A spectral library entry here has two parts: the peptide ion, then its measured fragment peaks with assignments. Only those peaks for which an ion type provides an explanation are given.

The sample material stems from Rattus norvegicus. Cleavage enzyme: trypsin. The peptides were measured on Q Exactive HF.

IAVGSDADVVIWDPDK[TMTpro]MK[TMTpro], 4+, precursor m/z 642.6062
157.133, 0.06 = a2
159.092, 0.25 = Imm-W
185.092, 0.02 = internal DP-CO
185.128, 0.08 = b2
213.087, 0.03 = internal DP
302.113, 0.04 = internal WD
305.214, 0.05 = intact tag
359.156, 0.02 = internal VGSD
415.197, 0.02 = internal IWD
451.320, 0.15 = y1
582.360, 0.09 = y2
645.389, 0.09 = internal PDK[TMTpro]
711.331, 0.03 = b8-H2O
729.341, 0.19 = b8
760.415, 0.02 = internal DPDK[TMTpro]
776.429, 0.03 = internal PDK[TMTpro]M
800.414, 0.02 = a9
810.399, 0.04 = b9-H2O
828.409, 0.14 = b9
909.466, 0.02 = b10-H2O
927.478, 0.07 = b10
1014.662, 0.17 = y3
1129.688, 0.11 = y4
1226.741, 1.00 = y5
1341.769, 0.25 = y6
1527.848, 0.26 = y7
1640.931, 0.10 = y8
1740.005, 0.03 = y9
Confidence: 99%